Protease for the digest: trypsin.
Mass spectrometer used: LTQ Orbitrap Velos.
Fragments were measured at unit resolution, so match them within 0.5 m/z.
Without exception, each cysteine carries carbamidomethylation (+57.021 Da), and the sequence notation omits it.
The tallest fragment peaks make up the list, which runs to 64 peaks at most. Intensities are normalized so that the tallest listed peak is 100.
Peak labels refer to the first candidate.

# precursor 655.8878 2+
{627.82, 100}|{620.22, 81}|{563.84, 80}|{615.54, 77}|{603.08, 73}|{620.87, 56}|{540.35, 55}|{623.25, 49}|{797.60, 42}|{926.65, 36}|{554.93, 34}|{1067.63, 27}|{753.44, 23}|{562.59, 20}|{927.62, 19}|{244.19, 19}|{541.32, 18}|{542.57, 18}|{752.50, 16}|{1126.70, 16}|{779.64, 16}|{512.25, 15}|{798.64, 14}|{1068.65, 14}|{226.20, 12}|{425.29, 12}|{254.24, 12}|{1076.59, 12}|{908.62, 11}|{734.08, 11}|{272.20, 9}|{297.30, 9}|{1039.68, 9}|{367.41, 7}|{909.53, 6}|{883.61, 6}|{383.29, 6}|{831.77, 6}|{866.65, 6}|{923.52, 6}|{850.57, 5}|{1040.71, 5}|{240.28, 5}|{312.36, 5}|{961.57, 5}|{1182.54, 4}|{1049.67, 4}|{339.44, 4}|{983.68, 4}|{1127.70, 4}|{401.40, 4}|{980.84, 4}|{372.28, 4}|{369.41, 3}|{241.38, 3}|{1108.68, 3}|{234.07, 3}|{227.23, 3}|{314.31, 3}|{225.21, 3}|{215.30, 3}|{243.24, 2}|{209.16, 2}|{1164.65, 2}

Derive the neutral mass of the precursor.
M = (m/z − 1.00728) × 2 = 1309.761 Da.

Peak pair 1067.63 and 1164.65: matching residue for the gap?
Difference 97.02, in line with proline (P) (residue mass 97.05).

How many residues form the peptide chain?
Peptide length = 12 residues.

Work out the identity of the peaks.
226.20 y(2)-H2O+; 244.19 y(2)+ or a(3)+; 254.24 b(3)-H2O+; 272.20 b(3)+; 367.41 b(4)-H2O+; 372.28 y(3)+; 425.29 y(4)-H2O+; 540.35 y(5)+; 541.32 y(5)+ isotope; 563.84 y(10)++; 620.22 y(11)++; 753.44 b(7)-H2O+; 797.60 y(7)+; 798.64 y(7)+ isotope; 850.57 b(8)-H2O+; 908.62 y(8)-H2O+; 926.65 y(8)+; 927.62 y(8)+ isotope; 1039.68 y(9)+; 1040.71 y(9)+ isotope; 1049.67 b(10)-H2O+; 1067.63 b(10)+; 1068.65 b(10)+ isotope; 1108.68 y(10)-H2O+; 1126.70 y(10)+; 1127.70 y(10)+ isotope; 1164.65 b(11)+

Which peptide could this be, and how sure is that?
ALSIEEKPAKPK
Confidence in the match: 99%

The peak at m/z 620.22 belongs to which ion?
You are looking at y(11)++ at m/z 620.22, which corresponds to the last 11 residues (LSIEEKPAKPK), charge 2+.